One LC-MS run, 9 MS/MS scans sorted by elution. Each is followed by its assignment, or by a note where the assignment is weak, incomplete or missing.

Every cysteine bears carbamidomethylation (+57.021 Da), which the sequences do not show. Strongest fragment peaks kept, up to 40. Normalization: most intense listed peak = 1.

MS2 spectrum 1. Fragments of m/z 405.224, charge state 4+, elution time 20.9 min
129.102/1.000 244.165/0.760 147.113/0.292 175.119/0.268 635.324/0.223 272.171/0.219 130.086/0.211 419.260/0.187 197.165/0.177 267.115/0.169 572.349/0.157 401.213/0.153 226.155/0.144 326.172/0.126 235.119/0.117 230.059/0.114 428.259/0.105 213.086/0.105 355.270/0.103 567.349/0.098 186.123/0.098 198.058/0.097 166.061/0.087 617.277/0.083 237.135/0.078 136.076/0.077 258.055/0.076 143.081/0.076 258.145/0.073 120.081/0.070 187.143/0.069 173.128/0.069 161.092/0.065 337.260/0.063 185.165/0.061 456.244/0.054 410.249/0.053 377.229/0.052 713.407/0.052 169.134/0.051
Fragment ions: 129.102 (a2) | 130.086 (y1-NH3) | 147.113 (y1) | 258.145 (ISG internal) | 419.260 (y4) | 617.277 (b6)
Candidates, best first:
#1 GVHEGHVAAEVISGKK: 0.60

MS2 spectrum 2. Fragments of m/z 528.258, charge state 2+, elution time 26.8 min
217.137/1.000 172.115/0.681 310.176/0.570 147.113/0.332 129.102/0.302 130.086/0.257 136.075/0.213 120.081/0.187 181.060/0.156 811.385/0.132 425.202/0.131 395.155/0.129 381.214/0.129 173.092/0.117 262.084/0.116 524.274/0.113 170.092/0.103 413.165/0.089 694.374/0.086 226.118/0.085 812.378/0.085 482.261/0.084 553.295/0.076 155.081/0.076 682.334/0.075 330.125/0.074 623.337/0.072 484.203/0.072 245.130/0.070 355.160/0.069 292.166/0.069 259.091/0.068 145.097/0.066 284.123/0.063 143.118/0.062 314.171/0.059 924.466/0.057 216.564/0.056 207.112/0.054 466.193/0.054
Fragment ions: 129.102 (y1-H2O) | 130.086 (y1-NH3) | 136.075 (Imm-Y) | 145.097 (AT-CO internal) | 147.113 (y1) | 155.081 (AT-H2O internal) | 173.092 (AT internal) | 217.137 (a2) | 245.130 (b2) | 259.091 (EE internal) | 292.166 (y2-H2O) | 310.176 (y2) | 381.214 (y3) | 482.261 (y4) | 553.295 (y5) | 682.334 (y6) | 811.385 (y7) | 924.466 (y8)
Candidates, best first:
#1 MIEEATAYK: 0.99
Calculated monoisotopic mass: 1054.5005 Da
Source protein: Protein HflK (hflK, B4F268)
Organism: Proteus mirabilis
Looks chimeric with: NM[+15.9949]TAVVDYK, charge 2, m/z 528.76; its peaks: 262.084 (b2) | 425.202 (y3) | 524.274 (y4) | 623.337 (y5) | 694.374 (y6)

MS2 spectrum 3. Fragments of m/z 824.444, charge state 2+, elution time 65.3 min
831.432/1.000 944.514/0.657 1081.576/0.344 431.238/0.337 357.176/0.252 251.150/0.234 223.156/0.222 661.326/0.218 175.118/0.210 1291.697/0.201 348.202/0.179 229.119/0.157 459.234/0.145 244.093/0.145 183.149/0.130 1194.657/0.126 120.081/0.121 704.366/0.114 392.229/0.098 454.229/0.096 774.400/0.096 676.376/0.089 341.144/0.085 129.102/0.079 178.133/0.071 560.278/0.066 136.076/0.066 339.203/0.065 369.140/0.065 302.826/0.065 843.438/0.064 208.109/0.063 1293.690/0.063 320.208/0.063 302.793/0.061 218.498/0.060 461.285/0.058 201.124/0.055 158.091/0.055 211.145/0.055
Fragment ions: 158.091 (y1-NH3) | 175.118 (y1) | 183.149 (PL-CO internal) | 201.124 (a2) | 211.145 (PL internal) | 223.156 (LH-CO internal) | 229.119 (b2) | 244.093 (DQ internal) | 251.150 (LH internal) | 339.203 (QPL internal) | 341.144 (DQP internal) | 348.202 (PLH internal) | 357.176 (b3) | 431.238 (y5) | 454.229 (b4) | 461.285 (PLHL internal) | 560.278 (y6) | 661.326 (y7) | 676.376 (a6) | 704.366 (b6) | 774.400 (y8) | 831.432 (y9) | 944.514 (y10) | 1081.576 (y11) | 1194.657 (y12) | 1291.697 (y13)
Candidates, best first:
#1 IDQPLHLGITEAGGAR: 0.99
Calculated monoisotopic mass: 1646.8740 Da
Source protein: 4-hydroxy-3-methylbut-2-en-1-yl diphosphate synthase (flavodoxin) (ispG, B4EZT3)
Organism: Proteus mirabilis

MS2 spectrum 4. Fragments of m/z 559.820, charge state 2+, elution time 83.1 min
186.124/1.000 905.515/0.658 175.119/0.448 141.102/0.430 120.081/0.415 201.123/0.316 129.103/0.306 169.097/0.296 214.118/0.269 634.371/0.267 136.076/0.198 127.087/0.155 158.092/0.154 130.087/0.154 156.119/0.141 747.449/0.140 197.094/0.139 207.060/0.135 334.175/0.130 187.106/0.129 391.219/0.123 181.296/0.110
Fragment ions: 120.081 (Imm-F) | 158.092 (y1-NH3) | 169.097 (VS-H2O internal) | 175.119 (y1) | 186.124 (a2) | 187.106 (VS internal) | 197.094 (b2-NH3) | 214.118 (b2) | 634.371 (y5) | 747.449 (y6) | 905.515 (y8)
Candidates, best first:
#1 NVSALFLAQR: 0.90
Calculated monoisotopic mass: 1117.6244 Da
Source protein: ADP compounds hydrolase (nudE, B4F029)
Organism: Proteus mirabilis

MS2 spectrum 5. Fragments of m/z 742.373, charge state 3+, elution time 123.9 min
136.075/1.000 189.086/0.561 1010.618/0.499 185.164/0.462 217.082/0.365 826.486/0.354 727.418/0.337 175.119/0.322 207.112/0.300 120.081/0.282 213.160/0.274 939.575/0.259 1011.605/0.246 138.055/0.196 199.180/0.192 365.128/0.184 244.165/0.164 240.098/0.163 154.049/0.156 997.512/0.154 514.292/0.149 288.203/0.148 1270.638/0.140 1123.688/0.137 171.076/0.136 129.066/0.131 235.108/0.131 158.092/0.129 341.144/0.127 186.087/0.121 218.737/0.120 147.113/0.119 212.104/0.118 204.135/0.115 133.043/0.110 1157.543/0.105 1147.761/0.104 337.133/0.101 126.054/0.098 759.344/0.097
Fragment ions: 120.081 (Imm-F) | 133.043 (Imm-C(cam)) | 136.075 (Imm-Y) | 147.113 (y1) | 185.164 (IV-CO internal) | 189.086 (a2) | 204.135 (y2) | 212.104 (PN internal) | 213.160 (IV internal) | 217.082 (b2) | 365.128 (CGF internal) | 514.292 (y5) | 727.418 (y7) | 826.486 (y8) | 939.575 (y9) | 1010.618 (y10) | 1123.688 (y11)
Candidates, best first:
#1 SEEQTYCGFIAIVGRPNVGK: 0.90
Calculated monoisotopic mass: 2224.0947 Da
Source protein: GTPase Era (era, B4F046)
Organism: Proteus mirabilis

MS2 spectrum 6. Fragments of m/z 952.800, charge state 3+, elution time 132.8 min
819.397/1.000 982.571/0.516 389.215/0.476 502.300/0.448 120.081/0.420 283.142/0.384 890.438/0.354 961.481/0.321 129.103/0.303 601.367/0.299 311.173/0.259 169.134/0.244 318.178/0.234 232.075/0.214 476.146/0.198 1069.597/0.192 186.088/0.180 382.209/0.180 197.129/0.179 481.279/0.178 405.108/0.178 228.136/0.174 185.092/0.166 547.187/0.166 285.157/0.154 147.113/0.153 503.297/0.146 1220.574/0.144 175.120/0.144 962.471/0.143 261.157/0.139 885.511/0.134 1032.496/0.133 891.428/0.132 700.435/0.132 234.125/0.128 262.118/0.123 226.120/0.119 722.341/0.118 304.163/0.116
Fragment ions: 120.081 (Imm-F) | 129.103 (y1-H2O) | 147.113 (y1) | 232.075 (b2) | 261.157 (y2) | 283.142 (PGQ internal) | 285.157 (GQV internal) | 311.173 (PVN internal) | 318.178 (y3) | 382.209 (PGQV internal) | 389.215 (y4) | 405.108 (CED internal) | 476.146 (b4) | 481.279 (PGQVV internal) | 502.300 (y5) | 547.187 (b5) | 601.367 (y6) | 700.435 (y7) | 885.511 (y9) | 982.571 (y10) | 1069.597 (y11)
Candidates, best first:
#1 ACEDAAQGQVVSPVNFNSPGQVVIAGNK: 0.90
Calculated monoisotopic mass: 2855.3872 Da
Source protein: Malonyl CoA-acyl carrier protein transacylase (fabD, B4ETC8)
Organism: Proteus mirabilis

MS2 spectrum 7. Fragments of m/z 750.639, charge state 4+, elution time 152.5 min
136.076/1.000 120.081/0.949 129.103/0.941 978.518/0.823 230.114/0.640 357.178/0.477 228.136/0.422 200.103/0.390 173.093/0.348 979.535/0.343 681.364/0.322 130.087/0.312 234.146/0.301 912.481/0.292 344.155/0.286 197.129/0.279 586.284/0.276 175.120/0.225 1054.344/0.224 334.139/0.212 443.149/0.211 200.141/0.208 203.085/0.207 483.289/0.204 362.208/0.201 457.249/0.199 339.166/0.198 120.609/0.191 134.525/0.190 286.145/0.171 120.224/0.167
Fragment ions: 120.081 (Imm-F) | 129.103 (y1-H2O) | 130.087 (y1-NH3) | 136.076 (Imm-Y) | 173.093 (y3-NH3^2) | 200.103 (AQ internal) | 200.141 (NI-CO internal) | 228.136 (NI internal) | 230.114 (b2) | 234.146 (y2) | 334.139 (DFA internal) | 339.166 (NIE-H2O internal) | 344.155 (b3) | 357.178 (NIE internal) | 362.208 (y3) | 457.249 (b4) | 586.284 (b5) | 681.364 (y6) | 978.518 (y9)
Candidates, best first:
#1 TQNIELTAQYDFADLGIKPSLGYVQSK: 0.90
Calculated monoisotopic mass: 2998.5288 Da

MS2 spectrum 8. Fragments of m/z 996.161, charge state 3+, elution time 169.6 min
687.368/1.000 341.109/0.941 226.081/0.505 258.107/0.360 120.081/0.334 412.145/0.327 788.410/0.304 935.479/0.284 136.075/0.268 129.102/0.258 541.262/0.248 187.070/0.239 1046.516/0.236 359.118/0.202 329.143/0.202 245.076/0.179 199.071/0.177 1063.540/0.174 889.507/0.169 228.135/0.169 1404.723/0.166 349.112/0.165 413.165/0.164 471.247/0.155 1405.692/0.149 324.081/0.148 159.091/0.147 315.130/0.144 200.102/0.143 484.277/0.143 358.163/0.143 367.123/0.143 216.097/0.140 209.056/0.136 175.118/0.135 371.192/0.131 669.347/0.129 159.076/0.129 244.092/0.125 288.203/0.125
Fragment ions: 120.081 (Imm-F) | 129.102 (y1-H2O) | 159.076 (DA-CO internal) | 187.070 (DA internal) | 200.102 (AQ internal) | 216.097 (a2) | 226.081 (b2-H2O) | 228.135 (IN internal) | 244.092 (b2) | 245.076 (DE internal) | 258.107 (ADA internal) | 315.130 (DAQ internal) | 329.143 (ADAA internal) | 341.109 (b3-H2O) | 359.118 (b3) | 371.192 (DAAL internal) | 412.145 (b4-H2O) | 413.165 (PADE internal) | 541.262 (PADEK internal) | 669.347 (y6-H2O) | 687.368 (y6) | 788.410 (y7) | 935.479 (y8) | 1046.516 (y9-NH3) | 1063.540 (y9)
Candidates, best first:
#1 ENDAQADAALLDELINNIQFTPADEKK: 0.90
Calculated monoisotopic mass: 2985.4567 Da
Source protein: ECA polysaccharide chain length modulation protein (wzzE, B4F1V8)
Organism: Proteus mirabilis

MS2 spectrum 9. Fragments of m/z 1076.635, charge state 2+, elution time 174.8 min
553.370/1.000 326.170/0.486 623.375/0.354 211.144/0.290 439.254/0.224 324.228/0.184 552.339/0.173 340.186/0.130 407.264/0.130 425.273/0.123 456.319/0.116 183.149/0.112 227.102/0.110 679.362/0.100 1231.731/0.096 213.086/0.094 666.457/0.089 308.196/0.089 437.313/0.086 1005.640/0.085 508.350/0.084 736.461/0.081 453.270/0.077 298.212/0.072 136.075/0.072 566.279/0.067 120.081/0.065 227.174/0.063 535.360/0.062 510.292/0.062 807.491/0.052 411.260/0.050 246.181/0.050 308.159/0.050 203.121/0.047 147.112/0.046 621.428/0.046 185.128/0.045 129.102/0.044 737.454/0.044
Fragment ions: 129.102 (y1-H2O) | 147.112 (y1) | 183.149 (PL-CO internal) | 185.128 (LA internal) | 211.144 (PL internal) | 213.086 (b2) | 227.102 (PE internal) | 227.174 (LI internal) | 246.181 (y2) | 298.212 (ILA internal) | 308.159 (b3-H2O) | 308.196 (LPP internal) | 324.228 (PLI internal) | 326.170 (b3) | 340.186 (PEI internal) | 407.264 (PPLV internal) | 411.260 (a4) | 437.313 (PLIL internal) | 439.254 (b4) | 453.270 (PEIL internal) | 456.319 (y4) | 508.350 (PLILA internal) | 552.339 (b5) | 553.370 (y5) | 566.279 (PEPEI internal) | 623.375 (b6) | 666.457 (y6) | 679.362 (PEPEIL internal) | 736.461 (b7) | 807.491 (b8) | 1005.640 (y9) | 1231.731 (y11)
Candidates, best first:
#1 DPLILALANPEPEILPPLVK: 0.99
Calculated monoisotopic mass: 2151.2555 Da
Source protein: NADP-dependent malic enzyme (maeB, B4EY66)
Organism: Proteus mirabilis

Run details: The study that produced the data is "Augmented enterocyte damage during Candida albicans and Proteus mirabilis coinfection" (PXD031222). The study covers Candida albicans and Proteus mirabilis HI4320. Experimental condition: strain: HI4320; medium: KBM cell culture medium; treatment: none (unconditioned medium); time: 5 h. The proteins underwent trypsin digestion. Instrument = Q Exactive HF.